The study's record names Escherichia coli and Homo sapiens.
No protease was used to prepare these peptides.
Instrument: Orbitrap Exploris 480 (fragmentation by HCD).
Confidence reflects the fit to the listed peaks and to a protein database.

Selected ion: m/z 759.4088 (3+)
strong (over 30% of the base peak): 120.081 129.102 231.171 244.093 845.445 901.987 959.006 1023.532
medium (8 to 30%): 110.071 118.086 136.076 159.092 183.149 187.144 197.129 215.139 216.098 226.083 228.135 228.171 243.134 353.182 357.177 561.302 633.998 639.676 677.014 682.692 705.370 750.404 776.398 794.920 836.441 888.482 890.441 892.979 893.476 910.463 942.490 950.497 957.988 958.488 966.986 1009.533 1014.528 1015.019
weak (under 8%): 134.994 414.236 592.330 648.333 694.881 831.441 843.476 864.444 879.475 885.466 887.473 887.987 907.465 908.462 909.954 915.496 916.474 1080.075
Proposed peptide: KVGEFSGANKEKLEATINELV
Match probability: 0.99
PTMs: none; Molecular formula: C100H166N26O34; Monoisotopic mass: 2275.2060 Da; Error: -0.6 ppm; Intensity explained: 62%; Bonds covered: 14 of 20; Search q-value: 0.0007; Protein: Thioredoxin (TXN, P10599); Order not shown by the fragments: K1-V2, G3-E4, K10-L13, E14-A15
Identified fragments: 118.086 y1, 231.171 y2, 228.171 b2, 414.236 b4, 561.302 b5, 648.333 b6, 353.182 b7^2+, 776.398 b8, 890.441 b9, 694.881 b13^2+, 794.920 b15^2+, 845.445 b16^2+, 901.987 b17^2+, 959.006 b18^2+, 1023.532 b19^2+, 1080.075 b20^2+, 750.404 b14-18^2+, 836.441 b16-18^2+, 892.979 b17-18^2+, 893.476 b17-17^2+, 950.497 b18-17^2+, 1014.528 b19-18^2+, 1015.019 b19-17^2+, 187.144 internal-TI-28, 197.129 internal-TI-18, 215.139 internal-TI, 216.098 internal-SGA, 226.083 internal-NE-18, 228.135 internal-IN, 243.134 internal-LE, 244.093 internal-NE, 357.177 internal-INE, 120.081 immonium F